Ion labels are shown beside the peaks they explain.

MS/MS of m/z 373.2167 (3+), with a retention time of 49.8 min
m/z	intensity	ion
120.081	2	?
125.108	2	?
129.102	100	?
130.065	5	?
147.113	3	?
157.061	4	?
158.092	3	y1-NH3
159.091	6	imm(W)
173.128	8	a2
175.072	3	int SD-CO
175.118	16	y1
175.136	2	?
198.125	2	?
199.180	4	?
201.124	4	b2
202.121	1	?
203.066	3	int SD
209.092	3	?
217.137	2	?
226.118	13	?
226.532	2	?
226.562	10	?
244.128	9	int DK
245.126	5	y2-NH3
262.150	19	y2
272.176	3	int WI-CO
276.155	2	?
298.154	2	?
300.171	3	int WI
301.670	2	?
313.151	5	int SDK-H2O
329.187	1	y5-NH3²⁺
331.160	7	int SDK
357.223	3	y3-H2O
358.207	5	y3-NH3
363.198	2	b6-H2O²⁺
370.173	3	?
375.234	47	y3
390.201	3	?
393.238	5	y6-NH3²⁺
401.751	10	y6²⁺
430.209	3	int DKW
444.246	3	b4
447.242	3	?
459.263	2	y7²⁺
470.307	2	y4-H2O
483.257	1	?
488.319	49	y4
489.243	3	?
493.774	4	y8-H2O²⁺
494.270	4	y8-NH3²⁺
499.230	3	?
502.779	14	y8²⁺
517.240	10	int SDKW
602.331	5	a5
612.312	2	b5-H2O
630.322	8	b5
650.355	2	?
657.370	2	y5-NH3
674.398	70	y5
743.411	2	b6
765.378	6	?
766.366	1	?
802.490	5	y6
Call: LSDKWILSR
Assignment confidence: confident, 99%
Close rivals: none close
Precursor error: -0.8 ppm; Intensity explained: 66%; Bond coverage: 8 of 8; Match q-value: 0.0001; From protein: Valine--tRNA ligase (valS, H9UBI1); Residues: 601-609; Organism: Fervidobacterium pennivorans; Measured neutral mass: 1116.628 Da; Residues the ladder does not order: none

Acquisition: Source species: Fervidobacterium pennivorans DSM 9078. Experimental condition: strain: DSM 9078; genome: CP003260. Digestion enzyme: trypsin. Recorded on Orbitrap Exploris 480.